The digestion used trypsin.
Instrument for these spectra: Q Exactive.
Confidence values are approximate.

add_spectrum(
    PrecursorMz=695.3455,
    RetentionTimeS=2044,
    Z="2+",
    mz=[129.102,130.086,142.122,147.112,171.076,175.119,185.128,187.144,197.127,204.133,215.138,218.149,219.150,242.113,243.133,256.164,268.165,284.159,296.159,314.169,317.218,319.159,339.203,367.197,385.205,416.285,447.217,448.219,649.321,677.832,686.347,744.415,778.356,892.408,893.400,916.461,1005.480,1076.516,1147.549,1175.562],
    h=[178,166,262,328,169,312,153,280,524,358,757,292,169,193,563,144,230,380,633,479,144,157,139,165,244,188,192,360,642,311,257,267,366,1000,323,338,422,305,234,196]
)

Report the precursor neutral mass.
M = (m/z − 1.00728) × 2 = 1388.676 Da.

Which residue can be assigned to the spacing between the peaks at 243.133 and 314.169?
Here the gap is 71.036, a match for alanine (A) with its residue mass of 71.037.

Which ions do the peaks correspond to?
175.119 (y1); 185.128 (int. LA); 215.138 (a2); 243.133 (b2); 256.164 (int. LAA); 296.159 (b3-H2O); 314.169 (b3); 367.197 (b4-H2O); 385.205 (b4); 649.321 (y7); 686.347 (parent-H2O++); 778.356 (y8); 892.408 (y9); 1005.480 (y10); 1076.516 (y11); 1147.549 (y12)

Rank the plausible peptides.
ELAALNEGSSATAR
Probability: 90%

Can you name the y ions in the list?
y1, y7, y8, y9, y10, y11 and y12.

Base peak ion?
That peak, m/z 892.408, is y9: the last 9 residues (NEGSSATAR), charge 1+.

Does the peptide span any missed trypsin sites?
The peptide contains none.

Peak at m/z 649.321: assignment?
At m/z 649.321 the ion is y7, which denotes the last 7 residues (GSSATAR), charge 1+.